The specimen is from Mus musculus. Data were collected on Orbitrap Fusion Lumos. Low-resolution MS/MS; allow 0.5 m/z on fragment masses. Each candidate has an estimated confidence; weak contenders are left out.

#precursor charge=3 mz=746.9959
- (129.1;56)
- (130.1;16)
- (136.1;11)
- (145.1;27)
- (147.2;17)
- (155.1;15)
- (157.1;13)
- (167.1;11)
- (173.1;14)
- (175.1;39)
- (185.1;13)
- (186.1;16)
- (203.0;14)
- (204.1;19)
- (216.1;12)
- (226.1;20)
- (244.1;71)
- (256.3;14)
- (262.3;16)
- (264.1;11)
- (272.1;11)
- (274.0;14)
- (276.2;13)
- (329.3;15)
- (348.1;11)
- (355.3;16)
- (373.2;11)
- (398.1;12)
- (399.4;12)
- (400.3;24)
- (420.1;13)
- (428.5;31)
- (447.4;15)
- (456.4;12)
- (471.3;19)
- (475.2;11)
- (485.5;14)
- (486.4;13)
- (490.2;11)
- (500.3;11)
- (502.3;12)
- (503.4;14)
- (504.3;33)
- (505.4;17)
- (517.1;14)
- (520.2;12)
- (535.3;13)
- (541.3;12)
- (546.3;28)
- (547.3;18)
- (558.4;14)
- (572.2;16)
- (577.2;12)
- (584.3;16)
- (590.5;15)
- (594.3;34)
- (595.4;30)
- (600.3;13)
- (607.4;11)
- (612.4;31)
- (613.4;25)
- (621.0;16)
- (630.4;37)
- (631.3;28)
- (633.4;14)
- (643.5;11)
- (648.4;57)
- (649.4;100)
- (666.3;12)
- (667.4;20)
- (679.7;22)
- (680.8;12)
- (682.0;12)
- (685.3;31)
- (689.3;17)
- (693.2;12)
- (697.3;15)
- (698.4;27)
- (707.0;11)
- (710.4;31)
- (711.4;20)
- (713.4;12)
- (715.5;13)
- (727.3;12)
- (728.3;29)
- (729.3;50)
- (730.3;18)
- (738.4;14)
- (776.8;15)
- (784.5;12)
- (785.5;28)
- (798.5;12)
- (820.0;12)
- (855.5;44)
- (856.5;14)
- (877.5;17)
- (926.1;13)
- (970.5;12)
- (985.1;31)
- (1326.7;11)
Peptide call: ATTDNS[Phospho]PSSKAEDGPAKEEPK
Certainty: 0.85
Alternative assignments: ATTDNSPS[Phospho]SKAEDGPAKEEPK (0.10)
Modifications: phosphorylation on S6
Monoisotopic mass: 2237.9689 Da
Precursor error: -1.4 ppm
Backbone bonds with an ion: 14 of 20
From protein: Neuromodulin (Gap43, P06837)
Taxon: Mus musculus
Observed mass: 2237.966 Da
Order not shown by the fragments: A1-T2, P7-K10, A11-E12, P15-A16
Identified fragments (top candidate): {"129.1": "y1-H2O", "145.1": "a2", "147.2": "y1", "155.1": "b2-H2O", "173.1": "b2", "226.1": "y2-H2O", "244.1": "y2", "274.0": "b3", "373.2": "y3", "428.5": "y8++", "502.3": "y4", "503.4": "b5", "535.3": "b10++", "572.2": "b6-H3PO4", "630.4": "y5", "693.2": "y13++ or b13++", "785.5": "y15++", "798.5": "y7", "855.5": "y8", "856.5": "y8 iso1", "926.1": "y17++", "970.5": "y9", "985.1": "y19-H3PO4++"}